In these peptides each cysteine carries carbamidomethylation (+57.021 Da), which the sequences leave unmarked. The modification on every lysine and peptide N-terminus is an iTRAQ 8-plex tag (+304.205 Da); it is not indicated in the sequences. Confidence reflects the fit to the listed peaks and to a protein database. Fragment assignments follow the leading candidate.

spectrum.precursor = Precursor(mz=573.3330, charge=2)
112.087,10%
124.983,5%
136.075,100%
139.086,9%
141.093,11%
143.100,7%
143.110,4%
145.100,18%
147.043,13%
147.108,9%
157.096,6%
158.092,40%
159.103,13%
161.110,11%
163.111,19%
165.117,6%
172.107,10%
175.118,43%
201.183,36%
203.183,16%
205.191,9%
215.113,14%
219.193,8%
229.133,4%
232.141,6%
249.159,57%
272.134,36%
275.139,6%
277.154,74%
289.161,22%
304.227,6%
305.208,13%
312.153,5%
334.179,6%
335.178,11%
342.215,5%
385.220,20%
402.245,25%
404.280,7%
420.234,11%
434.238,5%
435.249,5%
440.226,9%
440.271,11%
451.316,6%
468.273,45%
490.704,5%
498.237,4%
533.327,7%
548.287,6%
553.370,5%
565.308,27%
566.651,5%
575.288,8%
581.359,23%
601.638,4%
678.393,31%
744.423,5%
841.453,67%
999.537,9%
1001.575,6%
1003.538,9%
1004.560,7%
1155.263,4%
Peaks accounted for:
- 175.118: y1+ +R
- 232.141: y2+ +G
- 289.161: y3+ +G
- 402.245: y4+ +L
- 565.308: y5+ +Y
- 678.393: y6+ +L
- 468.273: b1+ +Y
- 581.359: b2+ +L
- 744.423: b3+ +Y
- 158.092: y1-NH3+
- 215.113: y2-NH3+
- 272.134: y3-NH3+
- 385.220: y4-NH3+
- 548.287: y5-NH3+
- 553.370: a2+
- 249.159: int(LY-CO)
- 277.154: int(LY)
- 112.087: immonium R-NH3
- 136.075: immonium Y
Matches:
#1 YLYLGGR (0.99)
Formula: C47[13C]7H84N13[15N]O13
Observed mass: 1144.651 Da
Order taken from the database: none

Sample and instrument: Species sampled: Phaeodactylum tricornutum. Protease for the digest: trypsin. The mass spectrometer used for acquisition was LTQ Orbitrap Velos.